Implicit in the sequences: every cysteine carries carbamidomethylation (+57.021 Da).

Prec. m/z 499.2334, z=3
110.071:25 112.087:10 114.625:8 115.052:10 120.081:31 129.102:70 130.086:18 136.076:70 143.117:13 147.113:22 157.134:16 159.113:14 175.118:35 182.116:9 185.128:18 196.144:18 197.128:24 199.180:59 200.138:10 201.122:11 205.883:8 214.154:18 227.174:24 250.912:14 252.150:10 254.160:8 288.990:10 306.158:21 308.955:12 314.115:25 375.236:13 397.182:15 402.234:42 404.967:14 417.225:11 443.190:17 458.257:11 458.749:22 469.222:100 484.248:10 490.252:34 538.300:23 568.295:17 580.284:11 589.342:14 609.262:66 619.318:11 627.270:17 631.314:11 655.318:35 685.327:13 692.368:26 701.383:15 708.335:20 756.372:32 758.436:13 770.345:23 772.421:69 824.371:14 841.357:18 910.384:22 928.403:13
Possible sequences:
#1 EERPDVDSVYMR | 0.99
PTMs: none
Elemental formula: C62H98N18O23S
Monoisotopic mass: 1494.6773 Da
Error: +0.7 ppm
Intensity explained: 34%
Cleavages seen: 7 of 11
Taxon: Bacillus atrophaeus
Precursor neutral mass: 1494.678 Da
Ions assigned:
y3	469.222
imm(Y)	136.076
b5-H2O	609.262
y5	655.318
y1	175.118
y6	770.345
b8-H2O	910.384
y2	306.158
b6-H2O	708.335
b7	841.357
y4	568.295
b5	627.270
b3-H2O	397.182
b8	928.403
imm(R-NH3)	112.087

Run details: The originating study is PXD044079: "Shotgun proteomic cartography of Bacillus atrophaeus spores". This one is from Bacillus atrophaeus ATCC 9372. Recorded for this sample: strain: ATCC 9372; material: spores; extract: SDS-PAGE single band, trypsin digest. The peptides come from proteins digested with trypsin. Spectra from Q Exactive HF.